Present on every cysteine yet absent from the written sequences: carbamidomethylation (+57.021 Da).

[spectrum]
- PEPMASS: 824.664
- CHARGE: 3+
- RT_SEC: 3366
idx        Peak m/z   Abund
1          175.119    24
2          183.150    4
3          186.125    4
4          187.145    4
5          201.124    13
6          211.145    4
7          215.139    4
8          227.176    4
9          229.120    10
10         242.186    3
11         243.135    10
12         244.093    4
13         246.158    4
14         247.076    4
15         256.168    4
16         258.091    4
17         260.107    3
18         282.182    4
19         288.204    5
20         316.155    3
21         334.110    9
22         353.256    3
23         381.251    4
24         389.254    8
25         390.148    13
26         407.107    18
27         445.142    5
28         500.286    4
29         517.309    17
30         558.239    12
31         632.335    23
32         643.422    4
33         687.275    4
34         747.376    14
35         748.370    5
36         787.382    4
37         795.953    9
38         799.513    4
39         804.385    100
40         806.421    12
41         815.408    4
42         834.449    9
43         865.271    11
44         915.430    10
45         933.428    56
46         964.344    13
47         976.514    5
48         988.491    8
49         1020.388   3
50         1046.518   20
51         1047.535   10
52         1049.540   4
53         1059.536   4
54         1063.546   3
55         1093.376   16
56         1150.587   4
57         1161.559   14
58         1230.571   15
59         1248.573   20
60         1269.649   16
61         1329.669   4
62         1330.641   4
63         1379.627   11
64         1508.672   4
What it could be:
1) MDCPSCNVEMSDLEGDDQTLR	99%
Elemental formula: C95H154N28O41S4
Explained intensity: 73%
Bonds covered: 16 of 20
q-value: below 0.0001
Protein: Transcription factor zinc-finger domain-containing protein (MXAN_4910, Q1D2Q6)
Residues: 1-21
Identified fragments: 175.119 y1, 186.125 y3-H2O^2+, 187.145 internal TL-CO, 201.124 internal VE-CO, 215.139 internal TL, 229.120 internal VE, 243.135 internal LE, 244.093 internal DQ, 247.076 b2, 258.091 internal CP, 288.204 y2, 334.110 internal MSD, 389.254 y3, 407.107 b3, 500.286 y4-NH3, 517.309 y4, 558.239 internal PSCNV, 632.335 y5, 747.376 y6, 804.385 y7, 865.271 b7, 915.430 y8-H2O, 933.428 y8, 964.344 b8, 1046.518 y9, 1093.376 b9, 1161.559 y10, 1230.571 y11-H2O, 1248.573 y11, 1379.627 y12, 1508.672 y13

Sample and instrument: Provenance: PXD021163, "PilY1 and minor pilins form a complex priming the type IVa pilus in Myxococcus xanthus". Material from Myxococcus xanthus DK 1622 was analysed. The protease here was trypsin. Spectra were acquired on Q Exactive.